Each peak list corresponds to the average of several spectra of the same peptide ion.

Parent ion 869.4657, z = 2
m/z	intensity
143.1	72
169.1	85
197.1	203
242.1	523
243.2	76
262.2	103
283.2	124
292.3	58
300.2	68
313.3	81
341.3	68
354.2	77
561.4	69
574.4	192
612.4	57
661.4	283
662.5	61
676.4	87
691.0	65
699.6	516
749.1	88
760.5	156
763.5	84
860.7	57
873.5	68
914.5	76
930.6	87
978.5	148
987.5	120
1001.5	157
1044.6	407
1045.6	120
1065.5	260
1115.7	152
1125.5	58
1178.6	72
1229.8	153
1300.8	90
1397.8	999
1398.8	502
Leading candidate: AAVVPANAGGGLVSPAGSSR
How sure: 0.99
Elemental formula: C73H124N24O25
Calculated monoisotopic mass: 1736.9169 Da
Bonds covered: 14 of 19
Residues the ladder does not order: P15-S18, S19-R20
Peak labels:
143.1	72	b2
169.1	85	unknown
197.1	203	unknown
242.1	523	b3
243.2	76	unknown
262.2	103	y2
283.2	124	unknown
292.3	58	unknown
300.2	68	unknown
313.3	81	a4
341.3	68	b4
354.2	77	unknown
561.4	69	unknown
574.4	192	y6
612.4	57	unknown
661.4	283	y7
662.5	61	y7 13C
676.4	87	b8-H2O
691.0	65	unknown
699.6	516	y16 2+
749.1	88	y17 2+
760.5	156	y8
763.5	84	unknown
860.7	57	p-H2O 2+
873.5	68	y9
914.5	76	unknown
930.6	87	y10
978.5	148	b12
987.5	120	y11
1001.5	157	unknown
1044.6	407	y12
1045.6	120	y12 13C
1065.5	260	unknown
1115.7	152	y13
1125.5	58	unknown
1178.6	72	unknown
1229.8	153	y14
1300.8	90	y15
1397.8	999	y16
1398.8	502	y16 13C

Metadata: Biological source: Zea mays. Precursor fragmentation: HCD. The fragment scans are low resolution (about ±0.5 m/z).